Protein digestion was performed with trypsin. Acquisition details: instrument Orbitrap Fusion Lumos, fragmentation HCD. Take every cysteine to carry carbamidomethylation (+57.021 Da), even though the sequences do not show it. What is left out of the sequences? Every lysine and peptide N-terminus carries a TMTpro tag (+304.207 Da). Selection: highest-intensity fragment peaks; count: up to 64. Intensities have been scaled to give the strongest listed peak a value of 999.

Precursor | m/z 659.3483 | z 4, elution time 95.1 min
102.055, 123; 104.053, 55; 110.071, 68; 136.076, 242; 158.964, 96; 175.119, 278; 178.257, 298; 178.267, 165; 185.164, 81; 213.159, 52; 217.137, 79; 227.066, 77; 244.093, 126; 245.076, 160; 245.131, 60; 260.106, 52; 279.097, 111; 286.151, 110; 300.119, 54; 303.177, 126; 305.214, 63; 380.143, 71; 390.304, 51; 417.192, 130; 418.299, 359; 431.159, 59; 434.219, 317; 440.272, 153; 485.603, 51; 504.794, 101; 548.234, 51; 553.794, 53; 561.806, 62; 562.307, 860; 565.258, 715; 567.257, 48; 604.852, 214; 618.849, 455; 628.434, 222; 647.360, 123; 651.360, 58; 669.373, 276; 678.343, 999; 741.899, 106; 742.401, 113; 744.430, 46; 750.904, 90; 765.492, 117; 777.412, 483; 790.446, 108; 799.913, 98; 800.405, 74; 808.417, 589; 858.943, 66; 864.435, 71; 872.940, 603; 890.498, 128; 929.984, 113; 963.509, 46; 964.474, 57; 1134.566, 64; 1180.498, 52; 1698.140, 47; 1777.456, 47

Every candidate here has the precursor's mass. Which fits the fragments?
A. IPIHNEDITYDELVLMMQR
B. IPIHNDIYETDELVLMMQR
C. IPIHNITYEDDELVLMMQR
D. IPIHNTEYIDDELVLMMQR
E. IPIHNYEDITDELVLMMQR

A; IPIHNEDITYDELVLMMQR. The b and y ions that match come to 19 for A, 15 for B, 15 for C, 15 for D and 15 for E.

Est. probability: 0.99
Labelled peaks: 102.055 [E immonium] | 104.053 [M immonium] | 110.071 [H immonium] | 136.076 [Y immonium] | 175.119 [y1] | 185.164 [internal-LV-CO] | 213.159 [internal-LV] | 217.137 [internal-LM-CO] | 227.066 [internal-ED-H2O] | 244.093 [internal-NE] | 245.076 [internal-ED] | 245.131 [internal-LM] | 260.106 [internal-MQ] | 279.097 [internal-YD] | 286.151 [y2-NH3] | 303.177 [y2] | 305.214 [tag ion] | 380.143 [internal-TYD] | 390.304 [a1] | 417.192 [y3-NH3] | 418.299 [b1] | 434.219 [y3] | 440.272 [b5^2] | 504.794 [b6^2] | 548.234 [y4-NH3] | 553.794 [b7-NH3^2] | 562.307 [b7^2] | 565.258 [y4] | 618.849 [b8^2] | 628.434 [b3] | 669.373 [b9^2] | 678.343 [y5] | 741.899 [b10-H2O^2] | 742.401 [b10-H2O^2 isotope] | 750.904 [b10^2] | 765.492 [b4] | 777.412 [y6] | 799.913 [b11-NH3^2] | 808.417 [b11^2] | 872.940 [b12^2] | 890.498 [y7] | 1134.566 [y9]